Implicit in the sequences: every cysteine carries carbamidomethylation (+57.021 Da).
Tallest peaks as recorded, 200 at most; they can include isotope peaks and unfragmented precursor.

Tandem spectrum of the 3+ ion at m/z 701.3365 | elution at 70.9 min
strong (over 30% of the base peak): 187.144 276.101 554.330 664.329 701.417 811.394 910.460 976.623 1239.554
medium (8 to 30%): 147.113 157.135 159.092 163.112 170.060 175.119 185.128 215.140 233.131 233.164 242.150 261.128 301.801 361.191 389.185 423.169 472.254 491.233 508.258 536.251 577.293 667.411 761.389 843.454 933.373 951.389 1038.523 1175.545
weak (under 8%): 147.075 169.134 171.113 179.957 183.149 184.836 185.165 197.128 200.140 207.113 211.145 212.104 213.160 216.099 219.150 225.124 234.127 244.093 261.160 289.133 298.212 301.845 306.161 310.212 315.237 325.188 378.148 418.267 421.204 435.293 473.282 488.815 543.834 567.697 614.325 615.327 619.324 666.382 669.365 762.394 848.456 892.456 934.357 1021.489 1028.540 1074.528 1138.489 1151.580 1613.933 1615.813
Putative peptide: TINTM(ox)MDQLQVFSSEVSR (0.50); alternatively TINTMM(ox)DQLQVFSSEVSR (0.40)
Measured neutral mass: 2100.988 Da
Fragment ions (first sequence): 811.394 [y7], 664.329 [y6], 910.460 [y8], 187.144 [a2], 1038.523 [y9], 577.293 [y5], 472.254 [y4-H2O], 215.140 [b2], 175.119 [y1], 951.389 [b8], 933.373 [b8-H2O], 934.357 [b8-NH3], 1021.489 [y9-NH3], 197.128 [b2-H2O], 892.456 [y8-H2O]

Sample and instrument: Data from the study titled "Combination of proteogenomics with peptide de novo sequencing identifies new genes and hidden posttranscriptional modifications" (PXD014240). The sample is from Sordaria macrospora. Digestion: trypsin.